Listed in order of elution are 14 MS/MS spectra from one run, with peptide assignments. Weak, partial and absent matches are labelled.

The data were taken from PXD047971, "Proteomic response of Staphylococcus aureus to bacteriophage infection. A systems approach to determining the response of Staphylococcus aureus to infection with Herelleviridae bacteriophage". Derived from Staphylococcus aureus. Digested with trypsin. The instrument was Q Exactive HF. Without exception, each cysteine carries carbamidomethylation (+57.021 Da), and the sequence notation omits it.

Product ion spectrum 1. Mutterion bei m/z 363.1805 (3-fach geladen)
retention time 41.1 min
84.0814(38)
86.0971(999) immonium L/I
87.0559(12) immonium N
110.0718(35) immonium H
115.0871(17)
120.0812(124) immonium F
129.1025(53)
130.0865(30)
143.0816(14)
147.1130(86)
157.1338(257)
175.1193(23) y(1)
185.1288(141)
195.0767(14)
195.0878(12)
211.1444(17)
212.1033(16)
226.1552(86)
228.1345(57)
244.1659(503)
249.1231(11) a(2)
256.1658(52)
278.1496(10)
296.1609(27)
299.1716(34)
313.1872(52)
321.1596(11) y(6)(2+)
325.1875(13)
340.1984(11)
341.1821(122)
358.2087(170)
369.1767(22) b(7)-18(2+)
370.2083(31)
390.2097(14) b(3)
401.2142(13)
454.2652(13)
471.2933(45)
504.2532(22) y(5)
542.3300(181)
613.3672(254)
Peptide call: FELGHNGASR (prob. 90%)
Molecular formula: C46H70N16O15; Protein: Transketolase (tkt, P66962); Organism: Staphylococcus aureus; Observed mass: 1086.520 Da

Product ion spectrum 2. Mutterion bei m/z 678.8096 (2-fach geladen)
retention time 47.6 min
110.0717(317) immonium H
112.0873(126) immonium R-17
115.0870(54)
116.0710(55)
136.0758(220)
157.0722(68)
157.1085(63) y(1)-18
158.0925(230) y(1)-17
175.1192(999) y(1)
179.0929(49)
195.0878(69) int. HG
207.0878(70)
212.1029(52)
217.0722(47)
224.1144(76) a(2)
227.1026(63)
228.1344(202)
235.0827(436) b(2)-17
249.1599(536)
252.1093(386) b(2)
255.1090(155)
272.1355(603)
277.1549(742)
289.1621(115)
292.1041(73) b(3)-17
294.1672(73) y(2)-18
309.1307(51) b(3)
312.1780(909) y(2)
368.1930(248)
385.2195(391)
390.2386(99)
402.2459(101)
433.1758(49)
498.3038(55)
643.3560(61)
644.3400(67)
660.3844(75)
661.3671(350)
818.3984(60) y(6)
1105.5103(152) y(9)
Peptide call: NHGTEFLMDHR (prob. 99%)
Molecular formula: C57H85N19O18S; Protein: Asparagine--tRNA ligase (asnS, P67571); Organism: Staphylococcus aureus; Observed mass: 1355.605 Da

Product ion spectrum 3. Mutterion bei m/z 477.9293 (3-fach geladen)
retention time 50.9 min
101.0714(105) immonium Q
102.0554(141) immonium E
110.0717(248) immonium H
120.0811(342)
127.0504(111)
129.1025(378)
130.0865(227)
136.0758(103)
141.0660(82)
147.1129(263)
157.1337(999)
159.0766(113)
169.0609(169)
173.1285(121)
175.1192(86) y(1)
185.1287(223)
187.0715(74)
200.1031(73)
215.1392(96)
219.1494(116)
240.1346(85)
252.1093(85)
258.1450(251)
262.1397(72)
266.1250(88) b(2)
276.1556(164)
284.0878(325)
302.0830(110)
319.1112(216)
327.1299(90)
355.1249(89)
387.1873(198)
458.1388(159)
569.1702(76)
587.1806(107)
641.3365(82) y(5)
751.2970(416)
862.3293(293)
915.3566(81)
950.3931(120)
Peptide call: HQPTTLIEISHR (prob. 60%)
Observed mass: 1430.766 Da

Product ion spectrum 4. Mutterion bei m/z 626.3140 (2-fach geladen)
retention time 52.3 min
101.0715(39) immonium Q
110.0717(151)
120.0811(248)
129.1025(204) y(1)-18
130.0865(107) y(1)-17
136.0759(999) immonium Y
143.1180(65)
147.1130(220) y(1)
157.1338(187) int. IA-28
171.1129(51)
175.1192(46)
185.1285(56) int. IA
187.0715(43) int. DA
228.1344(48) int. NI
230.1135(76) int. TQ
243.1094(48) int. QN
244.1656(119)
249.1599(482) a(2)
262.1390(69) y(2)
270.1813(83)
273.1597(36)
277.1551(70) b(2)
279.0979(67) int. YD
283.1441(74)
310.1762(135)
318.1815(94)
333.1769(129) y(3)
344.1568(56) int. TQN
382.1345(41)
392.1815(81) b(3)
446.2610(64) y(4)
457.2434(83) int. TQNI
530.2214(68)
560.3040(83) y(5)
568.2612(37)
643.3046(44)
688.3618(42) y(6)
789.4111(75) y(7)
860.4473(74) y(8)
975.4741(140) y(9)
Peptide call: LYDATQNIADK (prob. 99%)
Molecular formula: C54H86N14O20; Observed mass: 1250.613 Da

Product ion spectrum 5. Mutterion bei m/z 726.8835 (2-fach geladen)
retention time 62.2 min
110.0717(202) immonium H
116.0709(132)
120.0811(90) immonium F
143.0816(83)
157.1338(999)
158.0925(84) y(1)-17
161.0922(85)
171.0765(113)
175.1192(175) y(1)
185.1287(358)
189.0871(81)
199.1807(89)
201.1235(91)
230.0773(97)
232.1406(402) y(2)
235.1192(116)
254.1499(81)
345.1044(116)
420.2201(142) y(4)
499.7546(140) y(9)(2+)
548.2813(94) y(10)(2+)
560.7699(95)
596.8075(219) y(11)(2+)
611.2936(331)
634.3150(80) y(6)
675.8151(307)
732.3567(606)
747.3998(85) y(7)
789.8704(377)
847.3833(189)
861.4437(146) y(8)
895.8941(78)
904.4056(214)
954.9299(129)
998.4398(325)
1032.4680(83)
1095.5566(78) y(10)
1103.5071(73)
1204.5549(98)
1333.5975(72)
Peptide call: LFPPHNIVDTSGR (prob. 99%)
Molecular formula: C65H101N19O19; Observed mass: 1451.752 Da

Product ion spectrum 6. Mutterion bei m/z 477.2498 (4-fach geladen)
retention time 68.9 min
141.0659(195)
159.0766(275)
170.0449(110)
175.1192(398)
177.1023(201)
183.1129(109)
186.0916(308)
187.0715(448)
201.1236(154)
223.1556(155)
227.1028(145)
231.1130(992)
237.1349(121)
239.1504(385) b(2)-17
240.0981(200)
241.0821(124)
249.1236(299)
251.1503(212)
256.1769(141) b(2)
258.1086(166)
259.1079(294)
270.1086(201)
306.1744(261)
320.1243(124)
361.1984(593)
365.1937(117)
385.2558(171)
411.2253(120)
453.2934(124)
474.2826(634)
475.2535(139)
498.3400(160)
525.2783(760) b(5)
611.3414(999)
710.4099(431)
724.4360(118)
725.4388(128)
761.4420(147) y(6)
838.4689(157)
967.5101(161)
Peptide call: VRPGDMGFDAVHLNLHK (prob. 60%)
Observed mass: 1904.970 Da
Probably mixed in: EFGEEQVHIWR/3 at m/z 477.23, with y(1) 175.1192, y(2) 361.1984, y(3) 474.2826, y(4) 611.3414, y(5) 710.4099, y(6) 838.4689, y(7) 967.5101

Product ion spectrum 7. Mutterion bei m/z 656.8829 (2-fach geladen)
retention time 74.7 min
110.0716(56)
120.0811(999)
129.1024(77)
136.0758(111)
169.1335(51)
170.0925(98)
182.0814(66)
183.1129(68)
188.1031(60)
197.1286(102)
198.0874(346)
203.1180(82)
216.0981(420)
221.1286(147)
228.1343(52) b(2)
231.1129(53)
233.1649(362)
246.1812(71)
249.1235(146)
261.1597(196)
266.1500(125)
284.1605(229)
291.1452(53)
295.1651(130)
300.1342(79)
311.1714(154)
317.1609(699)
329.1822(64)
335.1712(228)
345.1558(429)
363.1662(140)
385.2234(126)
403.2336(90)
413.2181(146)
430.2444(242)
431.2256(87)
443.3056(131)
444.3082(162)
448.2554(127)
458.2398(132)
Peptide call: INGVIVLTEAQR (prob. 60%)
Observed mass: 1311.751 Da

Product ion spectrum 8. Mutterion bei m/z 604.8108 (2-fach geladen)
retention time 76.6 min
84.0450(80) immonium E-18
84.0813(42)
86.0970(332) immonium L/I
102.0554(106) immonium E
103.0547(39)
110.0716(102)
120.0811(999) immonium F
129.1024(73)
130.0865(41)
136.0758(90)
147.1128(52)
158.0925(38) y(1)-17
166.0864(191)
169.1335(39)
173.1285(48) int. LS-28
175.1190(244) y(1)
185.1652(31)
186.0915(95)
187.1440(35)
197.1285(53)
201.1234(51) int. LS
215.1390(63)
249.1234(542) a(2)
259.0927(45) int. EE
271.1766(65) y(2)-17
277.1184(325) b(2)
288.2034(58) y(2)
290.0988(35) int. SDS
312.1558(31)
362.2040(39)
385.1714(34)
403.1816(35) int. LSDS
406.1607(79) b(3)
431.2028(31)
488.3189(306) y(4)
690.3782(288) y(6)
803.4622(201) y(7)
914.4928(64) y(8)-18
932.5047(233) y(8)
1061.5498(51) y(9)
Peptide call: FEELSDSLIR (prob. 99%)
Molecular formula: C53H85N13O19; Observed mass: 1207.607 Da

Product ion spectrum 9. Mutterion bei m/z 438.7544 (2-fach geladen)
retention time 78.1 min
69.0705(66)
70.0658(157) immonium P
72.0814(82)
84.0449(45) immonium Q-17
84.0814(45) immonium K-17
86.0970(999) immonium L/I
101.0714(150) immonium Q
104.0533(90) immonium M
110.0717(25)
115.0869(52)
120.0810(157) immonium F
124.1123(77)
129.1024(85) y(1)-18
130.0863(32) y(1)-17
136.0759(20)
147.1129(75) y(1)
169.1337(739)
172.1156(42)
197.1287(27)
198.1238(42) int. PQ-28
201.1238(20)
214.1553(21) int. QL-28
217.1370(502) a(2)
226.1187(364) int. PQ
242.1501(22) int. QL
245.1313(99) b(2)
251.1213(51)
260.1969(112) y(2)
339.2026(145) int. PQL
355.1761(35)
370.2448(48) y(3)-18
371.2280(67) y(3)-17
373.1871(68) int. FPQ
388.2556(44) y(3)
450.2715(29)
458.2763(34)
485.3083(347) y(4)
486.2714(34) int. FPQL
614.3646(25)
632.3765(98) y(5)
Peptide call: IMFPQLK (prob. 98%)
Molecular formula: C42H69N9O9S; Protein: Ribosomal RNA small subunit methyltransferase G (rsmG, P64239); Organism: Staphylococcus aureus; Observed mass: 875.494 Da

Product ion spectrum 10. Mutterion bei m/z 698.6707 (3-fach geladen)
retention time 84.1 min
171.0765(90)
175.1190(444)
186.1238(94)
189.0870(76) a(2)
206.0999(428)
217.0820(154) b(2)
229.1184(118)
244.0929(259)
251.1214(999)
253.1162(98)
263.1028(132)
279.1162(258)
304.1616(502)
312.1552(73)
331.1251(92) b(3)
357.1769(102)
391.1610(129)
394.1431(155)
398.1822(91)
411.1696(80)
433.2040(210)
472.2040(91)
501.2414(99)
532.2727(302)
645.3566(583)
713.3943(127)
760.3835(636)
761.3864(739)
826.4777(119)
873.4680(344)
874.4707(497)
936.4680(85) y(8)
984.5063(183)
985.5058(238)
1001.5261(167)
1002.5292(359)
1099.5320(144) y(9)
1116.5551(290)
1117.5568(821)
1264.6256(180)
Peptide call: TDNVIDTVHYGEVFEEVK (prob. 60%)
Observed mass: 2092.990 Da
Probably mixed in: MFDQLDIVEER/2 at m/z 697.83, with y(1) 175.1190, b(2) 279.1162, y(2) 304.1616, b(3) 394.1431, y(3) 433.2040, y(4) 532.2727, y(5) 645.3566, y(6) 760.3835, y(7) 873.4680, y(8) 1001.5261, y(9) 1116.5551

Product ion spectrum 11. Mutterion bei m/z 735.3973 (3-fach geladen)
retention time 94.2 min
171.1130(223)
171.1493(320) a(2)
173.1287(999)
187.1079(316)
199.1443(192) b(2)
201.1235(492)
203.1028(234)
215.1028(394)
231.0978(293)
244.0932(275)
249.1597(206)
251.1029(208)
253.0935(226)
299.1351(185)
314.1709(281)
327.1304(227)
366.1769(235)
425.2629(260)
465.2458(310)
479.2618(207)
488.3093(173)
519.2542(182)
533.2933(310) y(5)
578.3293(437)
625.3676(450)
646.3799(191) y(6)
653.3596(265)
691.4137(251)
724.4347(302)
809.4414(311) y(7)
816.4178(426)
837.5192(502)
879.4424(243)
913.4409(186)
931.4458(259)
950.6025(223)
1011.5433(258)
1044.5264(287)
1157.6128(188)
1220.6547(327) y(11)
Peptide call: VVTSGLADQLPSNLYIGEVTK (prob. 90%)
Molecular formula: C98H162N24O33; Observed mass: 2203.170 Da
Probably mixed in: SLGNFILVHDIIK/2 at m/z 734.93, with b(2) 201.1235, y(4) 488.3093, b(5) 519.2542, y(5) 625.3676, y(6) 724.4347, y(7) 837.5192, y(8) 950.6025

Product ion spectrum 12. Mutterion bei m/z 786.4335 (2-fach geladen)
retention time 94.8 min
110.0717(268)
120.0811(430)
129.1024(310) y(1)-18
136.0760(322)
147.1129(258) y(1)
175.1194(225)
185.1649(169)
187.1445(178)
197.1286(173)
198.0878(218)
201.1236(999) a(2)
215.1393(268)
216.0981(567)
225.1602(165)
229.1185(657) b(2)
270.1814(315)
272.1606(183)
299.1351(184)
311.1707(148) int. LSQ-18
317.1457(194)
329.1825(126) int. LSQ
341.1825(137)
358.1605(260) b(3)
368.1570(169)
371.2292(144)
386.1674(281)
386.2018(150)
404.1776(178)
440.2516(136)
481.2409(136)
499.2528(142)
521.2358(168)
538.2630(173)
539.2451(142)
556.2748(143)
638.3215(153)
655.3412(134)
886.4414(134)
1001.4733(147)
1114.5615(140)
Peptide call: VEEELSQDIAVLVK (prob. 60%)
Observed mass: 1570.852 Da

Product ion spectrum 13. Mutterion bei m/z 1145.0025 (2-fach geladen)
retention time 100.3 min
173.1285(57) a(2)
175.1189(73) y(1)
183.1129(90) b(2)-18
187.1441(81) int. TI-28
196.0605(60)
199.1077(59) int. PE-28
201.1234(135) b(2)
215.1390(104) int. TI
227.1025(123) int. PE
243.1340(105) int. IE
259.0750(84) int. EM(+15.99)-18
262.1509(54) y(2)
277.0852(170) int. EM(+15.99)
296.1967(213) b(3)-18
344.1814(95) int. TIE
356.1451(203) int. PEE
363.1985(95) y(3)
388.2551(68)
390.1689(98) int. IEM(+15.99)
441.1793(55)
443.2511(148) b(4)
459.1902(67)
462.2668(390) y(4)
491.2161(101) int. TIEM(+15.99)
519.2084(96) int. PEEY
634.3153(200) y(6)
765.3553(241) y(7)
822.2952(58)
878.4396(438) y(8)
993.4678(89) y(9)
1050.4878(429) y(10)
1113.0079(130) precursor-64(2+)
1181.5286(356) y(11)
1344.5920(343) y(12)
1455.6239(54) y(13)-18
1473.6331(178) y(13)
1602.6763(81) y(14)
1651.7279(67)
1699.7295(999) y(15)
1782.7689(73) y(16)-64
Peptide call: VTIEM(+15.99)PEEYMGDIMGDVTSR (prob. 99%)
Molecular formula: C95H153N23O36S3; Observed mass: 2287.990 Da

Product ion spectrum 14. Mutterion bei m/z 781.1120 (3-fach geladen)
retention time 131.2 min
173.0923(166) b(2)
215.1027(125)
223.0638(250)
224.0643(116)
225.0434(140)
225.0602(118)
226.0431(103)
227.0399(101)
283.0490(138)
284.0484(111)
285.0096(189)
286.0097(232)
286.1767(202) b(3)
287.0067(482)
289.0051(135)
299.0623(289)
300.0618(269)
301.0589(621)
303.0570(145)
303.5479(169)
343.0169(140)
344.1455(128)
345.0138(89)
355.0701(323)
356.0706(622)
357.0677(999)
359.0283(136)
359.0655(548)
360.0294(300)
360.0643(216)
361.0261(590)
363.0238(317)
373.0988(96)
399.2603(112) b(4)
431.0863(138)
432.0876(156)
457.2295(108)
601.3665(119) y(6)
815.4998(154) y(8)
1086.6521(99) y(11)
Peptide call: TAIIIDDIIDTAGTITLAAQALK (prob. 90%)
Molecular formula: C104H181N25O35; Protein: Ribose-phosphate pyrophosphokinase (prs, P65236); Organism: Staphylococcus aureus; Observed mass: 2340.314 Da